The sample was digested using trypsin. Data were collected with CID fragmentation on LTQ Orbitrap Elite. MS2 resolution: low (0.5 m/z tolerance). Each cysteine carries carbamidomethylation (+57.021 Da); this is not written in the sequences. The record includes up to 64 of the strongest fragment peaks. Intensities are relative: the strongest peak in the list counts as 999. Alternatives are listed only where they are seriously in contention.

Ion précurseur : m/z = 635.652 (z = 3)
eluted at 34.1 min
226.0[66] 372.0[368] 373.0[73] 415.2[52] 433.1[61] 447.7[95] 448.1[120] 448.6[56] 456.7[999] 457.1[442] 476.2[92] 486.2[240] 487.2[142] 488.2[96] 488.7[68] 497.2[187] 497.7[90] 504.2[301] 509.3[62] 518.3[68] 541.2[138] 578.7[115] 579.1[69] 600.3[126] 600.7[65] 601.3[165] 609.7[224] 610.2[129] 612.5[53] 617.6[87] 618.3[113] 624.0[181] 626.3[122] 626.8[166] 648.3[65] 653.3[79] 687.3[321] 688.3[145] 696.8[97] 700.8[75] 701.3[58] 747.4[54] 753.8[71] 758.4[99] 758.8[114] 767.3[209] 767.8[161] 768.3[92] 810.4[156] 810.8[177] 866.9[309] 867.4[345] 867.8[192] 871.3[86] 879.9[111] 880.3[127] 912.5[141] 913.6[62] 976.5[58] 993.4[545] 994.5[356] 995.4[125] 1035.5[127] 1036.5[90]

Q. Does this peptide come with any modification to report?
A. No reportable modification.

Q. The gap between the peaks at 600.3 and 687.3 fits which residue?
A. The interval measures 87.0 and matches serine (S), residue mass 87.0.

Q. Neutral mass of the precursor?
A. First m/z − 1.00728, then × 3: 1903.934 Da.

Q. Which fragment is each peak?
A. y(8)(2+) at 456.7; b(10) at 993.4; y(3) at 372.0; b(10)+i at 994.5; y(16)(2+) at 867.4; y(6) at 687.3; b(12)(2+) at 609.7; b(15)(2+) at 767.3; b(10)(2+) at 497.2; y(15)(2+) at 810.4; y(6)+i at 688.3; y(8) at 912.5; y(5) at 600.3; b(17)(2+) at 879.9; b(15)-H2O(2+) at 758.4; y(13)(2+) at 696.8; b(13)(2+) at 653.3; b(14)-H2O(2+) at 700.8; y(3)+i at 373.0; y(8)+i at 913.6; b(10)-NH3 at 976.5; b(7)-NH3 at 747.4

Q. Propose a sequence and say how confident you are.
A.
* ATLNIHNGGDPQSLDPQK (99%)

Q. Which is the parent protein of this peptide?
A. Peptide ABC transporter substrate-binding protein (A4A59_30785, A0A154IB20, Rhizobium leguminosarum), residues 25 to 42; number of other genes with the same peptide: 21.

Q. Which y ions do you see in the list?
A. y3, y5, y6, y8, y13, y15 and y16.